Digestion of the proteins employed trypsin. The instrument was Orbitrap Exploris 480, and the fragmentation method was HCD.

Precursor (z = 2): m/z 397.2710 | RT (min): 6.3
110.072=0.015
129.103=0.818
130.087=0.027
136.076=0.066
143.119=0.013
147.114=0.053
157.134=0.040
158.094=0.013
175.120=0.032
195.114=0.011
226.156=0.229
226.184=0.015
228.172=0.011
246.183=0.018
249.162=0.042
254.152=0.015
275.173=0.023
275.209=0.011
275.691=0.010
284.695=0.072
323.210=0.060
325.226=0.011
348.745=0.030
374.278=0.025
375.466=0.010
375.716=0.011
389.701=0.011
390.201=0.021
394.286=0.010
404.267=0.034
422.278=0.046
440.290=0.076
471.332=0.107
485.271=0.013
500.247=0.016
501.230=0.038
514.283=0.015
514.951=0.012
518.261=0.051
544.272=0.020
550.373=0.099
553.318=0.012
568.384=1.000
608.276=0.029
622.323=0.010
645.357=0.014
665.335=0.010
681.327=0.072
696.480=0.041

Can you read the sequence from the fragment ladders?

For the precursor at m/z 397.2710 in charge state 2+, the neutral mass is 792.527 Da.

We read the y series from the C-terminus, starting from water plus a proton (19.018):
y1 147.114: +128.096 = K
y2 246.183: +99.069 = V
y3 374.278: +128.095 = K
y4 471.332: +97.054 = P
y5 568.384: +97.052 = P
y6 696.480: +128.096 = K
Last y ion to whole peptide (MH+): 97.05 = P

Here is the b series, read from the N-terminus and starting from a proton (1.007):
b2 226.156: +225.149 = a gap that may be K + P (this step gives no order)
b3 323.210: +97.054 = P

The peptide matched here is PKPPKVK; its mass is calculated as 792.522 Da.

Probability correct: 99%
Fragment assignments: [(147.114, "y1"), (246.183, "y2"), (374.278, "y3"), (471.332, "y4"), (568.384, "y5"), (284.695, "y5 2+"), (696.480, "y6"), (348.745, "y6 2+"), (226.156, "b2"), (323.210, "b3"), (129.103, "y1-H2O"), (130.087, "y1-NH3"), (228.172, "y2-H2O"), (195.114, "internal PP"), (325.226, "internal PKV"), (422.278, "internal PPKV")]